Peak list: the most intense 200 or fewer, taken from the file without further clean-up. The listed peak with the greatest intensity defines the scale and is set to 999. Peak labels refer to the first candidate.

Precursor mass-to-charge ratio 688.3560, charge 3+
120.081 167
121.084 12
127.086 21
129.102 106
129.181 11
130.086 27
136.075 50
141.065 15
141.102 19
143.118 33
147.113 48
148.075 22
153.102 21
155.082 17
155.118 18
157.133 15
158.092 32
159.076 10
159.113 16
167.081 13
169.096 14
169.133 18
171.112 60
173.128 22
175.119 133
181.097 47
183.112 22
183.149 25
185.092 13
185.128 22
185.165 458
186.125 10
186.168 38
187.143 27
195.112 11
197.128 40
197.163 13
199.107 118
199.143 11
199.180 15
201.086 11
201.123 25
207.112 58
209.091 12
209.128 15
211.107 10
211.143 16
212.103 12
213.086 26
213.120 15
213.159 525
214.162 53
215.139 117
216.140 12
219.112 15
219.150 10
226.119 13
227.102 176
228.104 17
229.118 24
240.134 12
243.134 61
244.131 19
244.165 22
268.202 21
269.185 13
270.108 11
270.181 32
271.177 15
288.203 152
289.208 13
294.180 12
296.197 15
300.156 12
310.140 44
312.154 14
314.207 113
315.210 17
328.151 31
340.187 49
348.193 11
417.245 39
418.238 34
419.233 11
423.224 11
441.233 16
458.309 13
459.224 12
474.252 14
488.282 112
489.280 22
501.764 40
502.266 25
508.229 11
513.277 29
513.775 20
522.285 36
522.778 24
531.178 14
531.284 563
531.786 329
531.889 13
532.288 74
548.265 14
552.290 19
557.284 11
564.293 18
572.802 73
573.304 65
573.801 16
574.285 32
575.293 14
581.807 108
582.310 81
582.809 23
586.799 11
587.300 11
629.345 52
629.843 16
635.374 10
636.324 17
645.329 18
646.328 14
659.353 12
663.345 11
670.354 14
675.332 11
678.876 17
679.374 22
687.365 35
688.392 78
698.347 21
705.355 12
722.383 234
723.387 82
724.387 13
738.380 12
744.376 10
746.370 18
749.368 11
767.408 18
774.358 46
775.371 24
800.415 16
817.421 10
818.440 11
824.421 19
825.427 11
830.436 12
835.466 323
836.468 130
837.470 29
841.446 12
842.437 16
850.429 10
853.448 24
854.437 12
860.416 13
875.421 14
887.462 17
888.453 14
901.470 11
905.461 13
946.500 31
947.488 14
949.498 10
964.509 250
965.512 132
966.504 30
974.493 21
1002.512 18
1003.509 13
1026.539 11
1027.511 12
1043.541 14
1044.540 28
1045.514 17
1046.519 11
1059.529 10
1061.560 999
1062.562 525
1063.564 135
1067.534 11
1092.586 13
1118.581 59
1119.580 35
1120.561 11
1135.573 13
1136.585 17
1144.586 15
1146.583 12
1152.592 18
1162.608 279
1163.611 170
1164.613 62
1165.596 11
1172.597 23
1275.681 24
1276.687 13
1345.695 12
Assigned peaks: none
ID: unknown

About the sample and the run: Sample: Homo sapiens. Recorded for this sample: strain: HEK293T; material: cells; genotype: USP13 overexpression; medium: DMEM with 10% fetal bovine serum; time: 48 h after transfection. The proteins had been digested by trypsin. Instrument and fragmentation method: Q Exactive, HCD.